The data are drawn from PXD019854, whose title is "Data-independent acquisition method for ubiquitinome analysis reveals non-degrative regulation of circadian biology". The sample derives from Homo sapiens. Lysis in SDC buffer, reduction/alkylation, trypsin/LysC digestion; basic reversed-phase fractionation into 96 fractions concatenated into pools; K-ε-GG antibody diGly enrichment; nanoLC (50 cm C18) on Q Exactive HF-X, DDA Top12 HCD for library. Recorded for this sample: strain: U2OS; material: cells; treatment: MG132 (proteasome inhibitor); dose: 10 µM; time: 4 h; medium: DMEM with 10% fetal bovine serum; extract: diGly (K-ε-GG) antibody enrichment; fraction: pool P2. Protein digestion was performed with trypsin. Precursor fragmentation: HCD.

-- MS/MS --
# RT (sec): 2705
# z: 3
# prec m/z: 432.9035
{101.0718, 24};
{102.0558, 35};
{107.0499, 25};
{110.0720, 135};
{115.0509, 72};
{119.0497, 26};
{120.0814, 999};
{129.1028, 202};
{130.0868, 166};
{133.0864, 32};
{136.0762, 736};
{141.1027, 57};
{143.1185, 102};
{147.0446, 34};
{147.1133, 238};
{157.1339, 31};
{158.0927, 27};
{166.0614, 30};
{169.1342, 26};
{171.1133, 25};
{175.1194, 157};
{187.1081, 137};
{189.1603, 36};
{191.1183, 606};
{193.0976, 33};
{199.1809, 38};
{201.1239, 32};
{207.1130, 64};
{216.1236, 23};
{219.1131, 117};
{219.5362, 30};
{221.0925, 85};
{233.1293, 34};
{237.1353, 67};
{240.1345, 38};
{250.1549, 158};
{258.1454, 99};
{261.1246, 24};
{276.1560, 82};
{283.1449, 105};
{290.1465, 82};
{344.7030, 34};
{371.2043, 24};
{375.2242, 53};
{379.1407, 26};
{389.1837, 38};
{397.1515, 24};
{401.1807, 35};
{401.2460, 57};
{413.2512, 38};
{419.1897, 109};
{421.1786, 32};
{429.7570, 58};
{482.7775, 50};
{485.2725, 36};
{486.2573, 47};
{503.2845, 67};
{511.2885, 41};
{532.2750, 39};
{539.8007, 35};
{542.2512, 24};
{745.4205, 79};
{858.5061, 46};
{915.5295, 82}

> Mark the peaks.
immonium F 120.08
immonium Y 136.08
a2 191.12
y1 147.11
y1-H2O 129.10
y1-NH3 130.09
b2 219.11
internal GL-CO 143.12
y2-H2O 258.15
internal YG 221.09
y2 276.16
y7 915.53
y5 745.42
y4 503.28
y6++ 429.76
y3 375.22
y4-NH3 486.26
y6 858.51
internal GLK(+114.04) 413.25
y4-H2O 485.27
immonium E 102.06
y8++ 539.80
internal YG-CO 193.10
internal GL 171.11
internal K(+114.04)Q 371.20
immonium Q 101.07

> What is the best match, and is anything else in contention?
AFYGLK(+114.04)QVEK
Probability: 0.99
Could also be: nothing close

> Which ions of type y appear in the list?
y1, y2, y3, y4, y5, y6, y7 and y8.

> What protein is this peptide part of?
Protein pelota homolog (PELO, Q9BRX2), residues 292 to 301.

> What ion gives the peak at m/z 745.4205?
m/z 745.4205 is identified as y5, representing the last 5 residues (KQVEK), charge 1+.

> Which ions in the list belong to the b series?
b2.